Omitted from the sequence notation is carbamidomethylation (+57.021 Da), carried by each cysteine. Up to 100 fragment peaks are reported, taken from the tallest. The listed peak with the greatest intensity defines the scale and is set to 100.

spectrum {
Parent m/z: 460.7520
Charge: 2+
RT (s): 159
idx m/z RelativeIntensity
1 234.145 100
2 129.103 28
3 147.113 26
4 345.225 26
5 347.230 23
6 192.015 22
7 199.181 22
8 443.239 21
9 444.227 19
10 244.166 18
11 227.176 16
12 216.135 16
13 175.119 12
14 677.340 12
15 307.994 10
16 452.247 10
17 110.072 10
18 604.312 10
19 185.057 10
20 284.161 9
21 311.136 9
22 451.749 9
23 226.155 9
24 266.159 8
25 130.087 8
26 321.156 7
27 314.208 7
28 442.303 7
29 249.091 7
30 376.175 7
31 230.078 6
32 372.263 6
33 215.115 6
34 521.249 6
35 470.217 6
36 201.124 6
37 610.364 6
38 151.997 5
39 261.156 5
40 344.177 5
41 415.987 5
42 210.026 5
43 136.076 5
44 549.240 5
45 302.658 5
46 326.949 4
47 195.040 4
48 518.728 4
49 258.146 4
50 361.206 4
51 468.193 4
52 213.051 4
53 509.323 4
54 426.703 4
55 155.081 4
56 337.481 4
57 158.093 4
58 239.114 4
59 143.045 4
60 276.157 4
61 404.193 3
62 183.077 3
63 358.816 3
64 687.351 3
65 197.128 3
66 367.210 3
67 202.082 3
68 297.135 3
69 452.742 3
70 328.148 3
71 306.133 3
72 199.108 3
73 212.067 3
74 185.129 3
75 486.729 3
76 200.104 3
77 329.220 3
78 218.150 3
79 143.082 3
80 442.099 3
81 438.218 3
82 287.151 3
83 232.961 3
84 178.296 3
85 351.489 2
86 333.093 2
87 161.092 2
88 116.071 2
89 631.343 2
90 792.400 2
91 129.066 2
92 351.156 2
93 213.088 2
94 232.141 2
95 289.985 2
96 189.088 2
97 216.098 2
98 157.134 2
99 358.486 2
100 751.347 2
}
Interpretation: [-17.0265]-QAQTHKPK (99%)
Elemental formula: C40H65N13O12 | Monoisotopic mass: 919.4876 Da | Cleavages seen: 6 of 7 | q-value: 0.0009 | Residues whose order the peaks leave open: Q1-A2
Fragment matches: y1 = 147.113; y2 = 244.166; y3 = 372.263; y4 = 509.323; y5 = 610.364; b2 = 183.077; b3 = 311.136; b5 = 549.240; b6 = 677.340; y1-H2O = 129.103; y1-NH3 = 130.087; y2-H2O = 226.155; y6-NH3++ = 361.206; a2 = 155.081; a5 = 521.249; prec-H2O++ = 451.749; imm. H = 110.072; prec-H2O++ 13C = 452.247

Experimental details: The protein sample was treated with trypsin for digestion. Acquisition details: instrument Orbitrap Fusion Lumos, fragmentation HCD.